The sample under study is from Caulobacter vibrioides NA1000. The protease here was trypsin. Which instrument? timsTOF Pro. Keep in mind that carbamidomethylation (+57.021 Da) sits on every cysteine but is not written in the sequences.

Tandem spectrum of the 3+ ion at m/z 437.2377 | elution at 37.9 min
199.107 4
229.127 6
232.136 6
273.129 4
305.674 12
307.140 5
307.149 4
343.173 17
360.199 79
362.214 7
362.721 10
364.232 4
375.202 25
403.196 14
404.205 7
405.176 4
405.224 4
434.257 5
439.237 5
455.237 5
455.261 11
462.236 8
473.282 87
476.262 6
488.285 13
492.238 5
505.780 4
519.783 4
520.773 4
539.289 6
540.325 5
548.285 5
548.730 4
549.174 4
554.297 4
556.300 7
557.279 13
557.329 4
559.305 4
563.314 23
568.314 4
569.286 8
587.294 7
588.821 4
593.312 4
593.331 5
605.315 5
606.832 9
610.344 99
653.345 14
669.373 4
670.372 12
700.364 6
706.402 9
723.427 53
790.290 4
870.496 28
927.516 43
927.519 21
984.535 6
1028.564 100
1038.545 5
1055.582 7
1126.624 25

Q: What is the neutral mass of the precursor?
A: 1308.691 Da; that is (m/z − 1.00728) times 3.

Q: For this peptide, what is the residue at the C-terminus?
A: R = arginine.

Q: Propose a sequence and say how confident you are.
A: PSPTGFLHIGGAR - almost certain, 99%

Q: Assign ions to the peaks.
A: 1028.564 [y10] | 610.344 [y6] | 473.282 [y5] | 360.199 [y4] | 723.427 [y7] | 927.516 [y9] | 870.496 [y8] | 563.314 [y11(2+)] | 343.173 [y4-17] | 653.345 [int. PTGFLH] | 403.196 [int. PTGF] | 305.674 [y6(2+)] | 606.832 [y12(2+)] | 706.402 [y7-17] | 362.214 [y7(2+)] | 700.364 [b7] | 229.127 [y2-17] | 505.780 [y10-18(2+)] | 364.232 [int. LHI] | 199.107 [int. PT] | 593.312 [y6-17]

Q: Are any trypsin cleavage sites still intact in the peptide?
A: None.

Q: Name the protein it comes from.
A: Glutamate--tRNA ligase (gltX, Q9A721), residues 15 to 27.

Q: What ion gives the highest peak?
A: For m/z 1028.564, the assignment is y10: the last 10 residues (TGFLHIGGAR), charge 1+.